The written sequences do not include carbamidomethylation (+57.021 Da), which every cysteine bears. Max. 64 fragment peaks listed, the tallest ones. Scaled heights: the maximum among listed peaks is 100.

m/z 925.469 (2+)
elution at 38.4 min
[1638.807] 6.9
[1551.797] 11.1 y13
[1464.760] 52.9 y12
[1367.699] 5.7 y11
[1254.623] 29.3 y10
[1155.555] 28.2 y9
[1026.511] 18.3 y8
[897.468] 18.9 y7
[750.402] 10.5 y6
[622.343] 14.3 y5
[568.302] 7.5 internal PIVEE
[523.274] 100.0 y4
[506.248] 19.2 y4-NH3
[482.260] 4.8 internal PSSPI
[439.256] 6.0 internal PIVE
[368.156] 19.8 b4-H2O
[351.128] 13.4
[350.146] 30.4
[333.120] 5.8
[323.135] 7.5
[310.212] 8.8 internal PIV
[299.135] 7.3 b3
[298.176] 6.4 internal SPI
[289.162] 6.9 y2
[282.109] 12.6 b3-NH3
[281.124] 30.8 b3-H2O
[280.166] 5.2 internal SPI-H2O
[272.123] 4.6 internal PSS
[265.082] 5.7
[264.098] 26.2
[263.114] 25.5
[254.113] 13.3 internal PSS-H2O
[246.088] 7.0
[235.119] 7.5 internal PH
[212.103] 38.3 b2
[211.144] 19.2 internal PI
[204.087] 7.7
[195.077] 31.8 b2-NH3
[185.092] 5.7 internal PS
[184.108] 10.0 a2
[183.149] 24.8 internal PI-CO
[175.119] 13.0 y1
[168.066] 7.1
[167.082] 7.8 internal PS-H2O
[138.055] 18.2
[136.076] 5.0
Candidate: NPSSPIVEEFQVPHNR (prob. 99%)
Molecular formula: C81H124N24O26; Calculated mass: 1848.9119 Da; Share of listed intensity explained: 78%; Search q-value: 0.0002; Protein: Complement C1s subcomponent (C1S, A0A9L0SXE9); Position in protein: 111-126; Measured neutral mass: 1848.923 Da

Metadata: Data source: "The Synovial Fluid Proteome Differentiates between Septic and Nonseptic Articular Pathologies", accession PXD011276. Derived from Equus caballus. Conditions of this sample: material: synovial fluid; health: osteoarthritis; extract: ProteoMiner low-abundance protein enrichment, on-bead tryptic digest. The enzyme used for digestion was trypsin. MS used: Q Exactive.